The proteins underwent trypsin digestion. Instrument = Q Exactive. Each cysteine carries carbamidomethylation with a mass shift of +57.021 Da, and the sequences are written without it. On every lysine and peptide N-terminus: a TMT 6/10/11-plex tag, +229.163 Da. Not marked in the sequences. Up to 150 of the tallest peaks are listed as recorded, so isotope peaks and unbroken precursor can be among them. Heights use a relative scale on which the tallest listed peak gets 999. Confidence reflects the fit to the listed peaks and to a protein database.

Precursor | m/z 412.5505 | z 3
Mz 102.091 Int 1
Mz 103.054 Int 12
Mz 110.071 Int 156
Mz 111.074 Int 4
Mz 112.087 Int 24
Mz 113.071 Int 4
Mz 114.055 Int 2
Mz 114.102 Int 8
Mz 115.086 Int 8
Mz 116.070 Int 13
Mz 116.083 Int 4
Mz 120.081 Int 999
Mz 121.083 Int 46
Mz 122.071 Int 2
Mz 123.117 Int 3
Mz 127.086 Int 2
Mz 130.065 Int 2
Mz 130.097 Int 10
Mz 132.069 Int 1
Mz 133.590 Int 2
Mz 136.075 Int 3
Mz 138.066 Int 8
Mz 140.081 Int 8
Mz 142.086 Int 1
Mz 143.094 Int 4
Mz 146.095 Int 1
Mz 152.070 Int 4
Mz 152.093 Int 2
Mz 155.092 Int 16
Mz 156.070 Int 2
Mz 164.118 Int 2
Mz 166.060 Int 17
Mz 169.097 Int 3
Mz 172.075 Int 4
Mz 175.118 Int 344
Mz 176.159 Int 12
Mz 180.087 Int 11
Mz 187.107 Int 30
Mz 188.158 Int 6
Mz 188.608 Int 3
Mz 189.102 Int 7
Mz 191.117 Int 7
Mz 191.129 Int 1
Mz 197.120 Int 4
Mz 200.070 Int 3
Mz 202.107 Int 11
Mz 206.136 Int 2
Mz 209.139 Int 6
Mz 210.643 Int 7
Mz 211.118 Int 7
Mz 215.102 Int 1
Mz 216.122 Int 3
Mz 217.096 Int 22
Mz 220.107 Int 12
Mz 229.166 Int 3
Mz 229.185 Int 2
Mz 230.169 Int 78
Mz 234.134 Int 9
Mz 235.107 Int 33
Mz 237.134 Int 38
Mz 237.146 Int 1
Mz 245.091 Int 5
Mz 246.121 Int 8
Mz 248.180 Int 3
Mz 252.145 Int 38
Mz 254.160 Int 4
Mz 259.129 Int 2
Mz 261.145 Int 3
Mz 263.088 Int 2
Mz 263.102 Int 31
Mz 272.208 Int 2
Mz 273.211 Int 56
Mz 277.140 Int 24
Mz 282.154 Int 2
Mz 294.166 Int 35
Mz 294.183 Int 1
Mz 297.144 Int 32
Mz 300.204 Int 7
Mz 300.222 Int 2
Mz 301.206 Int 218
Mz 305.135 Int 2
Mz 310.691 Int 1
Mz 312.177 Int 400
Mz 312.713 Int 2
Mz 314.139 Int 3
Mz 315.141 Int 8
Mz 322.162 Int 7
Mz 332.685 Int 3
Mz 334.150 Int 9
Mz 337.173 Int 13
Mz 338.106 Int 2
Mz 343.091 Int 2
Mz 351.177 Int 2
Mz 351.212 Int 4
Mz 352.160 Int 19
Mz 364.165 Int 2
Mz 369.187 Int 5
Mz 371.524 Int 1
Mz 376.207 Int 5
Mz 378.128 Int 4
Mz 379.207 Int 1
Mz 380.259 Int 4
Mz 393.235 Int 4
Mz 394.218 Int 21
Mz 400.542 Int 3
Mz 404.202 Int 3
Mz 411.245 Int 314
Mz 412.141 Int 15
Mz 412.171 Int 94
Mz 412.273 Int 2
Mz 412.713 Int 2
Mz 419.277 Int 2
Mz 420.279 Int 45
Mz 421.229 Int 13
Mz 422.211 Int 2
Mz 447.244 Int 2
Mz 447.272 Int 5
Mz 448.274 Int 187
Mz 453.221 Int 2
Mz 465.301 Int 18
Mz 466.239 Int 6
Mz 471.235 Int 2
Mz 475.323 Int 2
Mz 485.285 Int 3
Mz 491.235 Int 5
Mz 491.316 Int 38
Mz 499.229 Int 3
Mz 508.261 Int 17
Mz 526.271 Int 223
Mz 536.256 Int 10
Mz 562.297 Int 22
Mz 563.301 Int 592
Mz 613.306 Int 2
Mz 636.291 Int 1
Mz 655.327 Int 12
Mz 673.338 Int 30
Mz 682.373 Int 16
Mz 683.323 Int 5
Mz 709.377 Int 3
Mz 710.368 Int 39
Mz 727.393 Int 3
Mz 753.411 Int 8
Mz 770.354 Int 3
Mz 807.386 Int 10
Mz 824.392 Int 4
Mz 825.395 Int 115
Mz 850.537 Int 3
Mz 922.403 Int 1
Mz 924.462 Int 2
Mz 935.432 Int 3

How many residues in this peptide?
8 residues long.

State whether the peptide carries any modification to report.
The answer is no.

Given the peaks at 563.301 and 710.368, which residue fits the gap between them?
Measured gap 147.067 versus residue mass 147.068: a match to phenylalanine (F).

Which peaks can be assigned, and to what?
175.118 y1 +R, 312.177 y2 +H, 526.271 y4 +DV, 673.338 y5 +F, 337.173 y5 2+, 935.432 y7 +FD, 301.206 b1 +A, 448.274 b2 +F, 563.301 b3 +D, 710.368 b4 +F, 825.395 b5 +D, 924.462 b6 +V, 294.166 y2-H2O, 393.235 y3-H2O, 394.218 y3-NH3, 508.261 y4-H2O, 655.327 y5-H2O, 770.354 y6-H2O, 807.386 b5-H2O, 273.211 a1, 420.279 a2, 682.373 a4, 187.107 int. DV-CO, 209.139 int. VH-CO, 215.102 int. DV, 235.107 int. FD-CO, 237.134 int. VH, 263.102 int. FD, 352.160 int. DVH, 378.128 int. DFD, 499.229 int. FDVH, 110.071 imm. H, 112.087 imm. R-NH3, 120.081 imm. F, 230.169 cleaved tag, 111.074 imm. H isotope, 121.083 imm. F isotope

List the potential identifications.
  AFDFDVHR (0.99)

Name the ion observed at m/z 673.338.
m/z 673.338 is labelled y5, which refers to the last 5 residues (FDVHR), charge 1+.

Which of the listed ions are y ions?
y1, y2, y4, y5 and y7.

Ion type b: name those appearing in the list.
b1, b2, b3, b4, b5 and b6.

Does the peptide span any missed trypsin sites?
Missed cleavages: none.